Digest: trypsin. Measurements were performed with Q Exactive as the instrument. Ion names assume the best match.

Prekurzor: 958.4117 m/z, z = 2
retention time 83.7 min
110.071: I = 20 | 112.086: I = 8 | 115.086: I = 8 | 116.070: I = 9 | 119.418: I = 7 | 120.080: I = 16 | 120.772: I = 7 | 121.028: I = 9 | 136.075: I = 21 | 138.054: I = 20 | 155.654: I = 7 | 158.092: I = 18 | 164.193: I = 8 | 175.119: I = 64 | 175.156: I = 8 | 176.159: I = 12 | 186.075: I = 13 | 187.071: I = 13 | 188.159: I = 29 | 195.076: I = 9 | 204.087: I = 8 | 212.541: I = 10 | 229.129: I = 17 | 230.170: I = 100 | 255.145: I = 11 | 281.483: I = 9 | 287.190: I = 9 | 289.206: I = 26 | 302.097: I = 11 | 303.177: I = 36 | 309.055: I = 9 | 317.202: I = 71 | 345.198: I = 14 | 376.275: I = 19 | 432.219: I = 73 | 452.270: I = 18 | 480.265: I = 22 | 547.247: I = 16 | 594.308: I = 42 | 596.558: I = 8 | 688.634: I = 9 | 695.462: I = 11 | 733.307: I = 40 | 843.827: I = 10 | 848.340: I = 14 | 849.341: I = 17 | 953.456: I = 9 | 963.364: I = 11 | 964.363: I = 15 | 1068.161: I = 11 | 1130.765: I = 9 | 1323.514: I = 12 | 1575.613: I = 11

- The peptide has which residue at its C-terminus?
  That is arginine (R).

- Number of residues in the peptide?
  The peptide has 15 residues.

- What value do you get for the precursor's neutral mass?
  Multiplying (m/z − 1.00728) by 2 gives a neutral mass of 1914.809 Da.

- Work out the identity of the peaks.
  - 175.119: y1 +R
- 303.177: y3 +GA
- 432.219: y4 +E
- 547.247: y5 +D
- 733.307: y7 +GE
- 848.340: y8 +D
- 963.364: y9 +D
- 317.202: b1 +[TMT6plex]-S
- 480.265: b2 +Y
- 594.308: b3 +N
- 953.456: b6 +PFD
- 158.092: y1-NH3
- 229.129: y2-NH3
- 289.206: a1
- 452.270: a2
- 187.071: int GE
- 302.097: int DGE
- 112.086: Imm-R-NH3
- 120.080: Imm-F
- 136.075: Imm-Y
- 230.170: cleaved tag

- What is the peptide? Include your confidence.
  [TMT6plex]-SYNPFDDDGEDEGAR
Estimated confidence: confident, 99%
Other contenders: n/a

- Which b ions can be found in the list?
  b1, b2, b3 and b6.

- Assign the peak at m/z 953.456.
  m/z 953.456, ion b6, the first 6 residues (SYNPFD), charge 1+.